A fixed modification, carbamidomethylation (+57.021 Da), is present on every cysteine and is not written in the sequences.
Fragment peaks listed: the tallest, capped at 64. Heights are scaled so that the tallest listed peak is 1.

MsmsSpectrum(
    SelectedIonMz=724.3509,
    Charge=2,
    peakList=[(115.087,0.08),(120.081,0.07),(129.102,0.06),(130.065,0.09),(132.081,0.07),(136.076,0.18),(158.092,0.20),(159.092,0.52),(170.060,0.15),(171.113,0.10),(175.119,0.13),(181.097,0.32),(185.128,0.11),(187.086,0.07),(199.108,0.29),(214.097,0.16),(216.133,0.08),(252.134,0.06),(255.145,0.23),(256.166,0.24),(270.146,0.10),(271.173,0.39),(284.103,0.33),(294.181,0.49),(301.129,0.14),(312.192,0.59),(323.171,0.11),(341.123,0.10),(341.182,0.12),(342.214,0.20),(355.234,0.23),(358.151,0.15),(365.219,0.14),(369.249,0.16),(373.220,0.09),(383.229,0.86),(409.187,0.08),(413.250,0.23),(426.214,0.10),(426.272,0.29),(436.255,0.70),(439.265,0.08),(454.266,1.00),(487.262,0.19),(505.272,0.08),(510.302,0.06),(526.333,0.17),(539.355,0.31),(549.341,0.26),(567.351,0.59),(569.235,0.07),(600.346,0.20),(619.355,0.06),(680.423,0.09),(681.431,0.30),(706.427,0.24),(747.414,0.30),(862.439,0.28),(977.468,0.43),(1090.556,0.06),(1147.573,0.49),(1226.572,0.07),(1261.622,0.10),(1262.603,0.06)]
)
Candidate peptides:
1. WNGLDDFLNTPR, probability 0.99
Calculated mass: 1446.6892 Da
Precursor mass error: -1.3 ppm
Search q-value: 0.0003
From protein: Carboxypeptidase (NEMVEDRAFT_v1g136284, A7SX44)
Species: Nematostella vectensis
Measured neutral mass: 1446.687 Da
Order not fixed by the main ion series: T10-P11
Matched peaks: 120.08 is immonium F, 158.09 is y1-NH3, 159.09 is immonium W, 175.12 is y1, 255.15 is y2-NH3, 284.10 is b2-NH3, 301.13 is b2, 341.12 is b3-NH3, 358.15 is b3, 373.22 is y3, 487.26 is y4, 569.24 is b5-NH3, 600.35 is y5, 747.41 is y6, 862.44 is y7, 977.47 is y8, 1090.56 is y9, 1147.57 is y10, 1261.62 is y11

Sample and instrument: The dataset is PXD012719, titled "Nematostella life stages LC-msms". The sample comes from Nematostella vectensis. Proteins were proteolysed with trypsin. For these measurements the instrument was Q Exactive. These are deconvoluted peaks, so an ion of higher charge, the precursor included, can appear at its 1+ m/z.